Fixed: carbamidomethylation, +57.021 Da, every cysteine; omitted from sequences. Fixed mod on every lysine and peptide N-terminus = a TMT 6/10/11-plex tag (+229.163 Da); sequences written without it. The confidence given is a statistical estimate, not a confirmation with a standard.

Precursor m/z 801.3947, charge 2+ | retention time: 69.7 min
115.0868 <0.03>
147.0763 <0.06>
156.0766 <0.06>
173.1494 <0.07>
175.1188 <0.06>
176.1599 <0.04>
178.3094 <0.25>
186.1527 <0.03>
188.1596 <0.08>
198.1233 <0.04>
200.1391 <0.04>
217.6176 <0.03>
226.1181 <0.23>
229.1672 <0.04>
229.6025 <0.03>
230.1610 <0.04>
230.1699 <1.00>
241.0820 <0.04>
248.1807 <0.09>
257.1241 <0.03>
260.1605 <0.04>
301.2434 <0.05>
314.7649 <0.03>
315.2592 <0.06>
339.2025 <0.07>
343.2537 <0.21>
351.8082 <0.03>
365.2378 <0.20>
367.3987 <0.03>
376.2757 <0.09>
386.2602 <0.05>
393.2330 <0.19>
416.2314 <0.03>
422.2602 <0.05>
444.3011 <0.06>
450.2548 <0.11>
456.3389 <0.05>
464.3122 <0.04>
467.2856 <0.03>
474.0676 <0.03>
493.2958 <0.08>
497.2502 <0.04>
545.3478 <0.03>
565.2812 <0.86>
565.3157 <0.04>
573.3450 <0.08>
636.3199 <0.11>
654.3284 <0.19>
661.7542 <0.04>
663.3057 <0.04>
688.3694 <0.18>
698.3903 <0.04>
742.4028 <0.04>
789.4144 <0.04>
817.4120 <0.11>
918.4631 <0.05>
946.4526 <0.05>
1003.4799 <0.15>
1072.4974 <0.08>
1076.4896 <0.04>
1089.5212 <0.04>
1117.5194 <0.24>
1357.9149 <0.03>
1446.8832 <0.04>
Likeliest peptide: LTEDEEGNPQLQ
Match confidence: very strong
Modified residues: only the fixed ones; Elemental formula: C64[13C]4H109N16[15N]O27; Precursor mass error: -2.2 ppm; Matched intensity: 39%; Cleavages seen: 10 of 11; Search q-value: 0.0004; Protein match: Pyruvate dehydrogenase protein X component, mitochondrial (Pdhx, Q8BKZ9); Taxon: Mus musculus; Measured neutral mass: 1600.775 Da; Residues whose order the peaks leave open: P9-Q10
Assigned peaks: [(147.0763, "y1"), (230.1699, "whole tag"), (260.1605, "y2"), (315.2592, "a1"), (339.2025, "PQL internal"), (343.2537, "b1"), (444.3011, "b2"), (545.3478, "a3"), (573.3450, "b3"), (688.3694, "b4"), (789.4144, "a5"), (817.4120, "b5"), (918.4631, "a6"), (946.4526, "b6"), (1003.4799, "b7"), (1089.5212, "a8"), (1117.5194, "b8")]

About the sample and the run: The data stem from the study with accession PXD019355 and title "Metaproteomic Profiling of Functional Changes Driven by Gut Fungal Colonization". The specimen is from Mus musculus. Conditions of this sample: material: jejunal tissue. Digestion enzyme: trypsin. The peptide ions were fragmented by HCD; the mass spectrometer was Orbitrap Fusion Lumos.